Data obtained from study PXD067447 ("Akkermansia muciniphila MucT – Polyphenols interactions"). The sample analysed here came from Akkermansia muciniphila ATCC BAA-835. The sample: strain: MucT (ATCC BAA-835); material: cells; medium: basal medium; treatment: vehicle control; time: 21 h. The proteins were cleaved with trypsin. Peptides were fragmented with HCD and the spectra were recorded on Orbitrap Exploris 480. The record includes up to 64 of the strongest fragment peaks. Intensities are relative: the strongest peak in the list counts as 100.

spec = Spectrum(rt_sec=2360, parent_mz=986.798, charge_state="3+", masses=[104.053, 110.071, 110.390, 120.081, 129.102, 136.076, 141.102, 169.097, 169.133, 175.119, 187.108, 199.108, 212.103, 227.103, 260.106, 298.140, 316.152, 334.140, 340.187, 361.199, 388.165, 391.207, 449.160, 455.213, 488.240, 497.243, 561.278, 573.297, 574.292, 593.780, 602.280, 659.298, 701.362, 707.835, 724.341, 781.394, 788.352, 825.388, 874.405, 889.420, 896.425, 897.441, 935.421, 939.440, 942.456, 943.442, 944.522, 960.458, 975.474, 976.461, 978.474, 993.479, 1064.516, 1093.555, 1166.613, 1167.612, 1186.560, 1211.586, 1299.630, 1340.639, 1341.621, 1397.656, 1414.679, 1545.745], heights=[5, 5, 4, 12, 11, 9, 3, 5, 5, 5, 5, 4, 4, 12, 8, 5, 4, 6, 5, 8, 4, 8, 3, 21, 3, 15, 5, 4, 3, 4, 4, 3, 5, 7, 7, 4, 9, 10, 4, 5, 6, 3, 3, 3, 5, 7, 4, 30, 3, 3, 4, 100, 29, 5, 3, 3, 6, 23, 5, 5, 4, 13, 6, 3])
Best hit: MQQGNKTTAPEIDFGEFAPATYAEWR
Match confidence: 99%
Close rivals: -
Modified residues: none
Monoisotopic mass: 2957.3654 Da
Protein's organism: Akkermansia muciniphila
Measured neutral mass: 2957.372 Da
Marked peaks:
104.053: M immonium
120.081: F immonium
136.076: Y immonium
141.102: internal AP-CO
169.097: internal AP
175.119: y1
199.108: internal PE-CO
227.103: internal PE
260.106: b2
298.140: internal APE
334.140: internal FGE
340.187: internal PEI
361.199: y2
388.165: b3
455.213: internal PEID
488.240: y8-H2O²⁺
497.243: y8²⁺
561.278: y4
593.780: b11²⁺
602.280: internal PEIDF
707.835: b13²⁺
724.341: y5
825.388: y6
874.405: b16²⁺
889.420: b8
896.425: y7
960.458: b9
975.474: y8-H2O
976.461: y8-NH3
993.479: y8
1064.516: y9
1186.560: b11
1211.586: y10
1299.630: b12
1340.639: y11
1341.621: y24-NH3²⁺
1397.656: y12